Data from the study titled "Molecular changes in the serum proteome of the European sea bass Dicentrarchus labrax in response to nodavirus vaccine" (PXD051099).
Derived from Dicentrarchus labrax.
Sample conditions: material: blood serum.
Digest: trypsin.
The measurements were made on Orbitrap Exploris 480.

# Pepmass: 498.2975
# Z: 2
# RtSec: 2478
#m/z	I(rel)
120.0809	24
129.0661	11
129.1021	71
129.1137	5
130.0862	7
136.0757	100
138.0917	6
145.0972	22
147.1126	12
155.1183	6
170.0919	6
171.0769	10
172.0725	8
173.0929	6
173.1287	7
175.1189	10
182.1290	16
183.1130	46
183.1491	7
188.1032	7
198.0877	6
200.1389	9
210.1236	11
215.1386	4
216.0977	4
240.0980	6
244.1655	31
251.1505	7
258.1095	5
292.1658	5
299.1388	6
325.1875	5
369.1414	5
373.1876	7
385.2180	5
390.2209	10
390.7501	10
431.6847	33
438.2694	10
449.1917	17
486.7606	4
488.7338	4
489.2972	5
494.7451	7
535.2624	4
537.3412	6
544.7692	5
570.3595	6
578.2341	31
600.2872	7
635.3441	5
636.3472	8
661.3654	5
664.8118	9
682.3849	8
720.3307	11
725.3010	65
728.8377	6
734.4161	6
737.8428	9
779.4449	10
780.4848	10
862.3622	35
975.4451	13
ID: QSPINIVPK
Confidence: 0.90
Formula: C45H78N12O13
Precursor mass error: -0.7 ppm
Taxon: Dicentrarchus labrax
Residues whose order the peaks leave open: Q1-S2, P3-I4, N5-V7
Fragment assignments: y1-H2O = 129.1021, y2 = 244.1655, y1 = 147.1126, y7^2 = 390.7501, y1-NH3 = 130.0862, a2 = 188.1032, y5 = 570.3595, b7-H2O = 734.4161, b2-H2O = 198.0877, b6-H2O = 635.3441, prec-H2O^2 = 489.2972, b2 = 216.0977